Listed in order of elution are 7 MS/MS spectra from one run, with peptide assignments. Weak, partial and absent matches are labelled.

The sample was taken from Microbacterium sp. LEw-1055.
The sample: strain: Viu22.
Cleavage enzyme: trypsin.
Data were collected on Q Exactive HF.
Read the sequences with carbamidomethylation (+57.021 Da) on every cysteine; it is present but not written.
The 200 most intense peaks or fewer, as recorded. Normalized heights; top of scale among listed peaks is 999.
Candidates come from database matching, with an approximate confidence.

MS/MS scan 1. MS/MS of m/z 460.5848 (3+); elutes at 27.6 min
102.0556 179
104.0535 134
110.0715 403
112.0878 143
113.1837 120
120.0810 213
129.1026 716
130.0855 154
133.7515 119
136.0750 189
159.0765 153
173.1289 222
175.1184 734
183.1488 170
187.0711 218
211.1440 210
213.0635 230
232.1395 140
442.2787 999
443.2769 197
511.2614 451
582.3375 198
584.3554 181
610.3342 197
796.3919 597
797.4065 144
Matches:
* RPAEGVADAAPIGR | 90%
Annotation: 102.0556 is immonium E; 112.0878 is immonium R-17; 159.0765 is EG-28 internal; 175.1184 is y1; 183.1488 is PI-28 internal; 187.0711 is EG internal; 211.1440 is PI internal; 232.1395 is y2; 442.2787 is y4; 511.2614 is b5; 582.3375 is a6; 584.3554 is y6; 610.3342 is b6; 796.3919 is b8

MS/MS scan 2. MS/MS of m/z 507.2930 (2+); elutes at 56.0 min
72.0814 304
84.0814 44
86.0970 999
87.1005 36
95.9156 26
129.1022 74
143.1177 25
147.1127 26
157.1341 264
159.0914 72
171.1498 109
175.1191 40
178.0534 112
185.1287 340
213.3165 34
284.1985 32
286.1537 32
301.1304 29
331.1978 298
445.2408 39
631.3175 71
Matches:
* IAVVWNPSK | 99%
Annotation: 72.0814 is immonium V; 84.0814 is immonium K-17; 86.0970 is immonium L/I; 87.1005 is immonium L/I isotope; 129.1022 is y1-18; 147.1127 is y1; 157.1341 is a2; 159.0914 is immonium W; 185.1287 is b2; 284.1985 is b3; 286.1537 is VW internal; 301.1304 is WN internal; 331.1978 is y3; 445.2408 is y4; 631.3175 is y5

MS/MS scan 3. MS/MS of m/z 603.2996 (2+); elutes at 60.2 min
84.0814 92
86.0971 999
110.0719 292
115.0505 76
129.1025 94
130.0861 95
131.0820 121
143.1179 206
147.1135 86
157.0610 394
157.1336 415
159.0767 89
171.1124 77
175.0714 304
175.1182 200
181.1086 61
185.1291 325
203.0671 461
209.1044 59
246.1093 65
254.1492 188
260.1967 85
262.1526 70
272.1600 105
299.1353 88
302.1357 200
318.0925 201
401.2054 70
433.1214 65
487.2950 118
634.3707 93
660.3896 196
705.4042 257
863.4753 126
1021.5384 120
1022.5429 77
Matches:
* SDDDITEAVLK | 99%
Annotation: 84.0814 is immonium K-17; 86.0971 is immonium L/I; 129.1025 is y1-18; 130.0861 is y1-17; 147.1135 is y1; 175.0714 is a2; 203.0671 is b2; 260.1967 is y2; 302.1357 is TEA internal; 318.0925 is b3; 401.2054 is TEAV internal; 433.1214 is b4; 660.3896 is y6
Looks chimeric with: LASASAAFAGIAR, charge 2, m/z 603.34; its peaks: 175.1182 is y1; 185.1291 is b2; 272.1600 is b3; 634.3707 is y6; 705.4042 is y7; 863.4753 is y9; 1021.5384 is y11

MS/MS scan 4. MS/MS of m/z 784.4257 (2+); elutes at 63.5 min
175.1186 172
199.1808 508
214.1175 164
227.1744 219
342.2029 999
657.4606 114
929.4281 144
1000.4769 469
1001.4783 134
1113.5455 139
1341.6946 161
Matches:
* LLDILANSEHTVSR | 90%
Annotation: 175.1186 is y1; 199.1808 is a2; 227.1744 is b2; 342.2029 is b3; 929.4281 is y8; 1000.4769 is y9; 1001.4783 is y9 isotope; 1113.5455 is y10; 1341.6946 is y12

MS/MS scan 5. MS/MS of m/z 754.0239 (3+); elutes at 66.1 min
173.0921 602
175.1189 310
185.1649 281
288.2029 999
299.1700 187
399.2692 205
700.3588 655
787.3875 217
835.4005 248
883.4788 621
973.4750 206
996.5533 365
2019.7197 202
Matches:
* TAVSAIGAADEETADASPEADLR | 90%
Annotation: 173.0921 is b2; 175.1189 is y1; 288.2029 is y2; 700.3588 is y6; 787.3875 is y7; 973.4750 is y9

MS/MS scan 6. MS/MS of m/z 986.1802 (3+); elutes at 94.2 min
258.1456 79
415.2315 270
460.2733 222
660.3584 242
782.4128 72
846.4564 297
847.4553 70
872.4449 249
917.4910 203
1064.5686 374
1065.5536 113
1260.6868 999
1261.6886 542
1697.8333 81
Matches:
* KAGTTVSHTAADGSAVELPVFASVAEAIEK | 60%
Annotation: 258.1456 is y2-18; 415.2315 is PVFA internal; 460.2733 is y4; 660.3584 is y6; 782.4128 is b8; 846.4564 is y8; 847.4553 is y8 isotope; 917.4910 is y9; 1064.5686 is y10; 1260.6868 is y12; 1261.6886 is y12 isotope

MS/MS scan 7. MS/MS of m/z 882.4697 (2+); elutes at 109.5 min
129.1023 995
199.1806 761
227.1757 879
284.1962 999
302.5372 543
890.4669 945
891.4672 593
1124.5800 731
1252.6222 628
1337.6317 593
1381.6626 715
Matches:
* LLGVEGASFPELFAASR | 90%
Annotation: 199.1806 is a2; 227.1757 is b2; 284.1962 is b3; 890.4669 is y8; 891.4672 is y8 isotope; 1124.5800 is y10; 1252.6222 is y12; 1381.6626 is y13